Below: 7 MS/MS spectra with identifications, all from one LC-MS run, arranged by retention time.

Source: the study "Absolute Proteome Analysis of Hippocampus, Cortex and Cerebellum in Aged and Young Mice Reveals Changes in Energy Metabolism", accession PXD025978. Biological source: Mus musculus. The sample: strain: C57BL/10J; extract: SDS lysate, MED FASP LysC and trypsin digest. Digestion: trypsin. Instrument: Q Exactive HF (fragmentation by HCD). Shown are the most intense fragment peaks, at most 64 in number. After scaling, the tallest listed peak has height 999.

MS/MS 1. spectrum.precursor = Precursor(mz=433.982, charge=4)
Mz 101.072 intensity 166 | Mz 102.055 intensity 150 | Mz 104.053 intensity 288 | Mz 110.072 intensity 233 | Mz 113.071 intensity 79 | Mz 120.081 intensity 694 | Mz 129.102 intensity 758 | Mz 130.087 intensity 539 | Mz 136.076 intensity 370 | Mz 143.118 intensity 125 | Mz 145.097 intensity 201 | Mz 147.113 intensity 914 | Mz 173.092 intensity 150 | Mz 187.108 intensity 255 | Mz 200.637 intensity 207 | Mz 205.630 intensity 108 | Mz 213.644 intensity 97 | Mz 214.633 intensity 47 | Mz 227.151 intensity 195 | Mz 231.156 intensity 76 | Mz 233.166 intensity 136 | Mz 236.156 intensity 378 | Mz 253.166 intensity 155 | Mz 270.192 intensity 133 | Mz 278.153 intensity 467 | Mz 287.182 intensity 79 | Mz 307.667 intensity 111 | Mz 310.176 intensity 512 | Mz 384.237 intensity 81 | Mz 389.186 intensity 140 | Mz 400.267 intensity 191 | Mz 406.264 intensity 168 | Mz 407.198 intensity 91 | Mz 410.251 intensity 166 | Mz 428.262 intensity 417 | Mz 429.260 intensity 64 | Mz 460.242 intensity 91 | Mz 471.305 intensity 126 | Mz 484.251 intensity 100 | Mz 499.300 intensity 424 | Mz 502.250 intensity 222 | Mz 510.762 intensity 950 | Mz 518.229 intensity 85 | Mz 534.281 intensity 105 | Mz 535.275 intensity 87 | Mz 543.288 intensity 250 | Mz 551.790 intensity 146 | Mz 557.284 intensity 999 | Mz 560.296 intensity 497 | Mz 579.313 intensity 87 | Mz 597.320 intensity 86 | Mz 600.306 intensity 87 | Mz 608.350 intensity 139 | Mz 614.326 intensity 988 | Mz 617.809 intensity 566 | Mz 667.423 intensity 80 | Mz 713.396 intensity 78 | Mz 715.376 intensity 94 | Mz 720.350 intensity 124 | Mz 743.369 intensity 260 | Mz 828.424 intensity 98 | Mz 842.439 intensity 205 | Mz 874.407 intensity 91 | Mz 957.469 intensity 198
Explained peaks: 101.072 = imm(Q), 102.055 = imm(E), 104.053 = imm(M), 129.102 = y1-H2O, 130.087 = y1-NH3, 145.097 = int. TA-CO, 147.113 = y1, 173.092 = int. TA, 205.630 = b4-H2O²⁺, 214.633 = b4²⁺, 253.166 = b2-NH3, 270.192 = b2, 278.153 = y2, 307.667 = b6²⁺, 389.186 = y3-H2O, 400.267 = a4, 407.198 = y3, 410.251 = b4-H2O, 428.262 = b4, 460.242 = y7²⁺, 471.305 = a5, 499.300 = b5, 502.250 = y8-NH3²⁺, 510.762 = y8²⁺, 518.229 = y4-NH3, 534.281 = b10-H2O²⁺, 543.288 = b10²⁺, 560.296 = y9²⁺, 614.326 = b6, 617.809 = y10²⁺, 713.396 = b7
Best candidate: LRGTADVTRDLQEMK 99%

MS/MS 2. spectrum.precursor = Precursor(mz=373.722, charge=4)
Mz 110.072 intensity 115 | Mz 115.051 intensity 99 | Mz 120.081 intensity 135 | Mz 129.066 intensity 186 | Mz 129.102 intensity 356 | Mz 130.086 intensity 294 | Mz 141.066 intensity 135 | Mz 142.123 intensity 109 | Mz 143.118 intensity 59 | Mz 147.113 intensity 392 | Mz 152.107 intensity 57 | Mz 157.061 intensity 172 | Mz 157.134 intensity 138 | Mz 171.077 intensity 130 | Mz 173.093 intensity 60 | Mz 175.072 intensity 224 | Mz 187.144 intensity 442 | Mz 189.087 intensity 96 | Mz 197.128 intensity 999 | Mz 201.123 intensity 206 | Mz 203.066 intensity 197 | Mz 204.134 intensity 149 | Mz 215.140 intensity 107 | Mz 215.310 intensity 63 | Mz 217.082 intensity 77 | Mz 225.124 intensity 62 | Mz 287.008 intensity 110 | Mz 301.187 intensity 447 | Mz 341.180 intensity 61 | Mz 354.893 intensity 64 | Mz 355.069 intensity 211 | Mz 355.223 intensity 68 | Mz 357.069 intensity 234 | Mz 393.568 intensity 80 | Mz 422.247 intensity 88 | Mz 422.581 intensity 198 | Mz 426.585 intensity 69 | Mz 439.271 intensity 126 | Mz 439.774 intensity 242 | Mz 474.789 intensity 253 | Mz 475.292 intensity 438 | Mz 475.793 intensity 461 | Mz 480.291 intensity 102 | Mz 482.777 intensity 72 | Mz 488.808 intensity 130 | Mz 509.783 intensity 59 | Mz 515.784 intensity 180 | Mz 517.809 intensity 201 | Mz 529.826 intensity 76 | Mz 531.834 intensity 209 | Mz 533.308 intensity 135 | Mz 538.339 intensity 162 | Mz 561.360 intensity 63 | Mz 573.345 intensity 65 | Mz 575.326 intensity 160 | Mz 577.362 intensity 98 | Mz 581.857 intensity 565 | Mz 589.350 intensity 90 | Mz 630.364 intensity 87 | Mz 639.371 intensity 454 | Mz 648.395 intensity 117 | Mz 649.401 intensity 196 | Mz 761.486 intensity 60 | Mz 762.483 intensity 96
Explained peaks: 120.081 = imm(F), 129.102 = y1-H2O, 130.086 = y1-NH3, 147.113 = y1, 187.144 = a2, 197.128 = b2-H2O, 201.123 = y2-NH3, 215.140 = b2, 426.585 = y11³⁺, 480.291 = y8-NH3²⁺, 488.808 = y8²⁺, 529.826 = y9-NH3²⁺, 538.339 = y9²⁺, 573.345 = y10-NH3²⁺, 581.857 = y10²⁺, 630.364 = y11-H2O²⁺, 639.371 = y11²⁺
Best candidate: LTDSVLRSFRVAK 90%

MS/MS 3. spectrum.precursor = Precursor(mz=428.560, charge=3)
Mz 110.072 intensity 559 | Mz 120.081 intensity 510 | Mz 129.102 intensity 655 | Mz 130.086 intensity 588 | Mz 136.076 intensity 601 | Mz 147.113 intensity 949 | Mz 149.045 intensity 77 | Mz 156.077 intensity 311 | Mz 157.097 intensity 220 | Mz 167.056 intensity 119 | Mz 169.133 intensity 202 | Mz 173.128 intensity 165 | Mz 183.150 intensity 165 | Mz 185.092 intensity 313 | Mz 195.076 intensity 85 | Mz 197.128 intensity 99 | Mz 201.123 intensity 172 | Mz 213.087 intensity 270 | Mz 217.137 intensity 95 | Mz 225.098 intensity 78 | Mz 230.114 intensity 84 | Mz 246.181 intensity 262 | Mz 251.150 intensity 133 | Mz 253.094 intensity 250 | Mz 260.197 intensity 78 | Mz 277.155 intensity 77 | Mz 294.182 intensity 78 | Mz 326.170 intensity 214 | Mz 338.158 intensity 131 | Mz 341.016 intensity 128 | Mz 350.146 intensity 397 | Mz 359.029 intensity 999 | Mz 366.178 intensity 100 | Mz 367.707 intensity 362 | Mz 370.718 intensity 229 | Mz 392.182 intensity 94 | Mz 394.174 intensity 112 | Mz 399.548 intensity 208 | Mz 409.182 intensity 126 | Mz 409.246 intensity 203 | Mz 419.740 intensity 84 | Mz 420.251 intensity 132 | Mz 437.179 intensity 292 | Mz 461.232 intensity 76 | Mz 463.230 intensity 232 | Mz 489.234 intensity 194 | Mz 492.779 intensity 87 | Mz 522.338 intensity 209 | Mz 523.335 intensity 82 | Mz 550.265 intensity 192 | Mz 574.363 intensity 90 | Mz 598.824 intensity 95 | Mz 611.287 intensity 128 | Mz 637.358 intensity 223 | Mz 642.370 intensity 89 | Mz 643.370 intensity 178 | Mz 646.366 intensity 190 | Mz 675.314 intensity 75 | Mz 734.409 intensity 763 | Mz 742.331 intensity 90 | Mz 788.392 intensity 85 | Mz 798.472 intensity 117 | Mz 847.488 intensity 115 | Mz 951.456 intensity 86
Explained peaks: 110.072 = imm(H), 129.102 = y1-H2O, 130.086 = y1-NH3, 136.076 = imm(Y), 147.113 = y1, 157.097 = a2, 185.092 = b2, 213.087 = int. PD, 225.098 = int. DH-CO, 246.181 = y2, 251.150 = int. HL, 253.094 = int. DH, 277.155 = int. LY, 326.170 = int. LPD, 350.146 = int. PDH, 366.178 = int. DHL, 367.707 = y6²⁺, 392.182 = int. DLY, 399.548 = y10³⁺, 409.182 = a4, 409.246 = y3, 437.179 = b4, 463.230 = int. PDHL, 489.234 = int. PDLY, 492.779 = y8²⁺, 550.265 = b5, 598.824 = y10²⁺, 637.358 = y5, 675.314 = int. PDHLPD, 734.409 = y6, 847.488 = y7
Best candidate: SPDHLPDLYVK 99%

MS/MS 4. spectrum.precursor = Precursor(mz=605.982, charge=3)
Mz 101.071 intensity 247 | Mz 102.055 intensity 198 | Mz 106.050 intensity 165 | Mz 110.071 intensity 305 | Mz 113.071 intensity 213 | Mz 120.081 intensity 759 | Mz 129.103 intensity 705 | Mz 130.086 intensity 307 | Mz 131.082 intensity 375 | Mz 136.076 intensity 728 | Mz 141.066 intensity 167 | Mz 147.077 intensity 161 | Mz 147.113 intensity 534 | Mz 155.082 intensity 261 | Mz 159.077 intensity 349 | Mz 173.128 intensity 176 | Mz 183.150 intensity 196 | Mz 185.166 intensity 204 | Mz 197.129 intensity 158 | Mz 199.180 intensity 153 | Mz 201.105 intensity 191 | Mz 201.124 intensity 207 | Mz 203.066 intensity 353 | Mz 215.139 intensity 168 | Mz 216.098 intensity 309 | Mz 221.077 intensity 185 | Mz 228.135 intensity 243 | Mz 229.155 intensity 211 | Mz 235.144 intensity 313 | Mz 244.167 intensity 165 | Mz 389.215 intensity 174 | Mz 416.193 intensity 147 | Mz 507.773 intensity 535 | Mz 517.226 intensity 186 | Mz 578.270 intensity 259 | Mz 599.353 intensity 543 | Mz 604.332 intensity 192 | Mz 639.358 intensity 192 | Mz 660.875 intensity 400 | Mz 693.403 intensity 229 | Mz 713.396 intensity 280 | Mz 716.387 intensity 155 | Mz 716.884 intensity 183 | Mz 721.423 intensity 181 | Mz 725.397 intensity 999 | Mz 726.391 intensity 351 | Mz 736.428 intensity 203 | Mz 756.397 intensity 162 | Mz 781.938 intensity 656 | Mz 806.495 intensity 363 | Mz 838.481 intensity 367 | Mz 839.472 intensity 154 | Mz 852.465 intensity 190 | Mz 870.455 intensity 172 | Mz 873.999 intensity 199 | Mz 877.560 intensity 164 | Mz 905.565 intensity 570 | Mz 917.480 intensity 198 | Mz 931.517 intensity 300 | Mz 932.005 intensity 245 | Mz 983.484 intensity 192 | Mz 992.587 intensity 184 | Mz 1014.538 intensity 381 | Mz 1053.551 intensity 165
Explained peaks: 101.071 = imm(Q), 120.081 = imm(F), 129.103 = y1-H2O, 130.086 = y1-NH3, 147.113 = y1, 216.098 = b2, 228.135 = int. LGG, 389.215 = y5, 416.193 = int. PGFN, 507.773 = y11²⁺, 517.226 = b5, 599.353 = y7, 713.396 = y8, 917.480 = y10, 1014.538 = y11
Best candidate: SQSVDITAPGFNPLGGAGK 90%

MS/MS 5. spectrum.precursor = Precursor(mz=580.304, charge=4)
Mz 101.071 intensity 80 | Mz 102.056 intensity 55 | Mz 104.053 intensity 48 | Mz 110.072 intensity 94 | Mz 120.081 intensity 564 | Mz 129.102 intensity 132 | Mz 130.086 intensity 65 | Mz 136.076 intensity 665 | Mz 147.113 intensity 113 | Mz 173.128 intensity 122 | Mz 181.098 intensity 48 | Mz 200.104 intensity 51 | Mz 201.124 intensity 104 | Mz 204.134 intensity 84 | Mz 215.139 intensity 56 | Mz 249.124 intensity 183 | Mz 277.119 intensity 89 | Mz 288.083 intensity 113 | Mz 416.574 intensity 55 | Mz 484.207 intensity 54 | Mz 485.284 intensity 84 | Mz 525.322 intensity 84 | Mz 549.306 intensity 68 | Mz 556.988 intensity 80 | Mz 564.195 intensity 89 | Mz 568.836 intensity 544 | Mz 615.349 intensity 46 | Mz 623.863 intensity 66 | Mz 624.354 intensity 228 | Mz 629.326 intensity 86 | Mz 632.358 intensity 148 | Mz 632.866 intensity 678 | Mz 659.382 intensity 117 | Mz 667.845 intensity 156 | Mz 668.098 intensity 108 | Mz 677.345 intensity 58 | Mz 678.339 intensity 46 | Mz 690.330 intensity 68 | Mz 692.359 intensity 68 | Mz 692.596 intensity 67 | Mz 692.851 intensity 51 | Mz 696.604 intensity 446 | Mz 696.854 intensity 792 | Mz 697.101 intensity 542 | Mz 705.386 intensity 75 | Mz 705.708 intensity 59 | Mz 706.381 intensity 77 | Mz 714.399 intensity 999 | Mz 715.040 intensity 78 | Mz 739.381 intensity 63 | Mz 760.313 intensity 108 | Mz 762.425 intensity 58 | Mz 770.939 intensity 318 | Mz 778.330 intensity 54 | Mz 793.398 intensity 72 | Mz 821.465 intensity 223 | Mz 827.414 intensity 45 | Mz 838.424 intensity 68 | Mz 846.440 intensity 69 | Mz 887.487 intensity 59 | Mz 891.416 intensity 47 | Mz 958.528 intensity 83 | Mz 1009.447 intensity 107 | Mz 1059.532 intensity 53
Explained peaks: 101.071 = imm(Q), 102.056 = imm(E), 110.072 = imm(H), 120.081 = imm(F), 136.076 = imm(Y), 215.139 = int. LT, 249.124 = a2, 277.119 = b2, 288.083 = int. DGD, 525.322 = y9²⁺, 564.195 = b5, 568.836 = y10²⁺, 623.863 = y11-H2O²⁺, 624.354 = y11-NH3²⁺, 632.866 = y11²⁺, 714.399 = y12²⁺, 760.313 = b7-H2O, 762.425 = y13-NH3²⁺, 770.939 = y13²⁺, 778.330 = b7, 821.465 = y14²⁺, 891.416 = b8
Best candidate: FEDGDLTLYQSNAILRHLGR 90%

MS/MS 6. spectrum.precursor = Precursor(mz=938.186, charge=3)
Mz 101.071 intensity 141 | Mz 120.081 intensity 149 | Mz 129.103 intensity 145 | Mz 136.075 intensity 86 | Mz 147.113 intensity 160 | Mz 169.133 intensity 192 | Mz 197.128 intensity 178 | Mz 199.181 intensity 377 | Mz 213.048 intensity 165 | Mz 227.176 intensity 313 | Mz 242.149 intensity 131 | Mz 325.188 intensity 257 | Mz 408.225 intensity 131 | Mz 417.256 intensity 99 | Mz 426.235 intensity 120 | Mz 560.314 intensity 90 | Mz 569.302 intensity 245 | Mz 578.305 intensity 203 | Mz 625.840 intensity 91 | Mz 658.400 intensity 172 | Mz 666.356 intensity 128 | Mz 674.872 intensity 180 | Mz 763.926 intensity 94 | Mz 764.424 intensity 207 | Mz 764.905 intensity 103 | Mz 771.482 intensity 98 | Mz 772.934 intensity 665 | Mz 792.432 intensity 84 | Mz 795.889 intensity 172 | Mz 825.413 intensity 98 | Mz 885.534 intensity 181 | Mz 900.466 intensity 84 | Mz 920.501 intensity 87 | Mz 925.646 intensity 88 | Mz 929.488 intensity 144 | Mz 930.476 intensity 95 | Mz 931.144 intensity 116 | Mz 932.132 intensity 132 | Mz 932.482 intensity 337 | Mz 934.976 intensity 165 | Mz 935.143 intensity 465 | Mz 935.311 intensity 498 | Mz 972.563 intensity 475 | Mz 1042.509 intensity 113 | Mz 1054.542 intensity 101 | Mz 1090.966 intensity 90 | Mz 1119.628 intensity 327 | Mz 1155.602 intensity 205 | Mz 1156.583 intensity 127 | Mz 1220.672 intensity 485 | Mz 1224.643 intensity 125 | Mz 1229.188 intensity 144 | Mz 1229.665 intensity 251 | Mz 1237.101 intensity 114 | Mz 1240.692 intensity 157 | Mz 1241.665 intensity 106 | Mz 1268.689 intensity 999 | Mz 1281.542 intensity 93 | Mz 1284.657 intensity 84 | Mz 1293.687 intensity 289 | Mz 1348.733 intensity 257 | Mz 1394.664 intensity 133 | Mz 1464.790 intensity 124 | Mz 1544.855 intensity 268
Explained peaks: 101.071 = imm(Q), 120.081 = imm(F), 129.103 = y1-H2O, 147.113 = y1, 169.133 = int. PV-CO, 197.128 = int. PV, 199.181 = a2, 227.176 = b2, 242.149 = int. LQ, 325.188 = int. PVQ, 417.256 = y4, 426.235 = int. PVQT, 560.314 = y10²⁺, 569.302 = b10-H2O²⁺, 578.305 = b10²⁺, 625.840 = b11-H2O²⁺, 658.400 = y6, 666.356 = y12-NH3²⁺, 674.872 = y12²⁺, 763.926 = y14-H2O²⁺, 764.424 = y14-NH3²⁺, 771.482 = y7, 772.934 = y14²⁺, 885.534 = y8, 972.563 = y9, 1054.542 = b9, 1119.628 = y10, 1155.602 = b10, 1220.672 = y11, 1240.692 = a11, 1268.689 = b11, 1293.687 = y23²⁺, 1348.733 = y12, 1464.790 = b13, 1544.855 = y14
Best candidate: LLEGEENRITIPVQTFSNLQIRGGK 99%

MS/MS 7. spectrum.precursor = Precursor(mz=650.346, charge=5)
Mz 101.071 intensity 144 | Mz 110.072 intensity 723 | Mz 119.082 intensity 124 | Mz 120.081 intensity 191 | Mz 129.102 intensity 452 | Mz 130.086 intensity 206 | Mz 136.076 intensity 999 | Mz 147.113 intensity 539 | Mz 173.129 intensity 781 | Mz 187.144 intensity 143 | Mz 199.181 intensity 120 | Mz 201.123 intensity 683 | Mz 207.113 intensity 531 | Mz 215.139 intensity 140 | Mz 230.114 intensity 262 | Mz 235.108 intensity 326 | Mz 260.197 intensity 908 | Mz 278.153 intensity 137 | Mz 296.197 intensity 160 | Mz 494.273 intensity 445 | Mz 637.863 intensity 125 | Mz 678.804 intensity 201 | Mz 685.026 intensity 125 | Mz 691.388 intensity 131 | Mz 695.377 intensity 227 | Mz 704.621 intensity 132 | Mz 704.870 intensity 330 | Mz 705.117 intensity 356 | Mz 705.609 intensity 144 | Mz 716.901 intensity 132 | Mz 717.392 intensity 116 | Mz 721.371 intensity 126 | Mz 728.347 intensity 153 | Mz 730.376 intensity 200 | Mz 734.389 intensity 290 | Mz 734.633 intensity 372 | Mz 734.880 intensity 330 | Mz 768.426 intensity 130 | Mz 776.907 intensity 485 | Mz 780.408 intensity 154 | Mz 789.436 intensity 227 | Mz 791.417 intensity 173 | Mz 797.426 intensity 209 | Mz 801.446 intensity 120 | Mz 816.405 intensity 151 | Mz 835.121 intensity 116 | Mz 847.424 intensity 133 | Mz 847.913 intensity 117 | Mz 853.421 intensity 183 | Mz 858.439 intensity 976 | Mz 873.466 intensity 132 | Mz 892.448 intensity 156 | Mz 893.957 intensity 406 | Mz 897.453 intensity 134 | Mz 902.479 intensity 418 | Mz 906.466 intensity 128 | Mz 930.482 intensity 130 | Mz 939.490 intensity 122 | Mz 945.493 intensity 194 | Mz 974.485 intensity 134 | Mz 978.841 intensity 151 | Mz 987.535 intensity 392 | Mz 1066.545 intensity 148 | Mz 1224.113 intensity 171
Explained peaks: 101.071 = imm(Q), 110.072 = imm(H), 129.102 = y1-H2O, 130.086 = y1-NH3, 147.113 = y1, 173.129 = a2, 201.123 = b2, 260.197 = y2, 296.197 = b3-H2O, 494.273 = y9²⁺, 685.026 = y19³⁺, 728.347 = b7-NH3, 789.436 = y7, 797.426 = y22³⁺, 835.121 = y23³⁺, 873.466 = y24³⁺, 902.479 = y25³⁺, 945.493 = b9, 978.841 = y27³⁺, 987.535 = y9
Best candidate: LSLTQSDISHIGSMRVEGIVHPTTAEIDLK 90%